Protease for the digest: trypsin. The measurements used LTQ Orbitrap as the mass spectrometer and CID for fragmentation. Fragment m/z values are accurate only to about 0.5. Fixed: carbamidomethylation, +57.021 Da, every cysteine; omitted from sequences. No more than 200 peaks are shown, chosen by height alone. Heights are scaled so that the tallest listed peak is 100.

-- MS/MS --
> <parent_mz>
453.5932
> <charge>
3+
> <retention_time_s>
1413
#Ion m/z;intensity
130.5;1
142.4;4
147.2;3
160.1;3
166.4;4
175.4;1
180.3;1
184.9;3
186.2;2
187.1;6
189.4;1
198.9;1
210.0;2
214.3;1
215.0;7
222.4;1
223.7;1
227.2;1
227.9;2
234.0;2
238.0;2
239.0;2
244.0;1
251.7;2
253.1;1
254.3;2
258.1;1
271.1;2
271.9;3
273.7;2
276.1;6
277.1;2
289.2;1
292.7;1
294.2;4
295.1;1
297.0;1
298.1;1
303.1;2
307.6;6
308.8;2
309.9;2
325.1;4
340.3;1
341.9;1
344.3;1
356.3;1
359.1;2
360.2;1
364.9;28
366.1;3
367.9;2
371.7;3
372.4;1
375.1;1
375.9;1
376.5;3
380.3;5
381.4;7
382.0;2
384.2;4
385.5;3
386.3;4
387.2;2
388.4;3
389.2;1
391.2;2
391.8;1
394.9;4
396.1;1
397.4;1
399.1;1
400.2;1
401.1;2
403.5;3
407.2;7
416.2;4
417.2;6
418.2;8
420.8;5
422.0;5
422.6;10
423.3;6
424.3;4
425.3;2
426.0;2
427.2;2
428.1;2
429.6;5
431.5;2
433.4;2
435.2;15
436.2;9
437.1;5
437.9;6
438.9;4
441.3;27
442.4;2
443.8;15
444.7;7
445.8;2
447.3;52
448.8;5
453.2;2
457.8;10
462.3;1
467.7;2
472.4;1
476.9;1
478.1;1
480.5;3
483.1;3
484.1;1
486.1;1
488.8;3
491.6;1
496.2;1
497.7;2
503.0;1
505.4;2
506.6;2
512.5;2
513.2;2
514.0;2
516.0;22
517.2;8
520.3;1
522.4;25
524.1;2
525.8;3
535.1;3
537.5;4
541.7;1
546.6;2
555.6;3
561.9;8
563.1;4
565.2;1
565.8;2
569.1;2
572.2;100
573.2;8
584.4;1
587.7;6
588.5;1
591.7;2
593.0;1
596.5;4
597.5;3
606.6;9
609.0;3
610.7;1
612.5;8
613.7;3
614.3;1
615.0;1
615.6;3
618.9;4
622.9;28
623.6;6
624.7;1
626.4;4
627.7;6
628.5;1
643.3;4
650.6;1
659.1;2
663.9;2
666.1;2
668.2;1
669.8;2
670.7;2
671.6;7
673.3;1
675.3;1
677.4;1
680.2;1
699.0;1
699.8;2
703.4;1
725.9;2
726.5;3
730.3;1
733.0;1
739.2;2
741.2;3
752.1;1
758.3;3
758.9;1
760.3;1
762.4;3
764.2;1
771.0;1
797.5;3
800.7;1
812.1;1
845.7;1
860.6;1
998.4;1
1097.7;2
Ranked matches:
  KSAAASALAKSPEK (very low, 35%)
Peak identities: 147.2: y(1); 276.1: y(2); 422.6: y(8)++; 572.2: y(12)++; 516.0: b(6); 441.3: b(10)-H2O++; 447.3: precursor-H2O+++; 517.2: b(6) iso1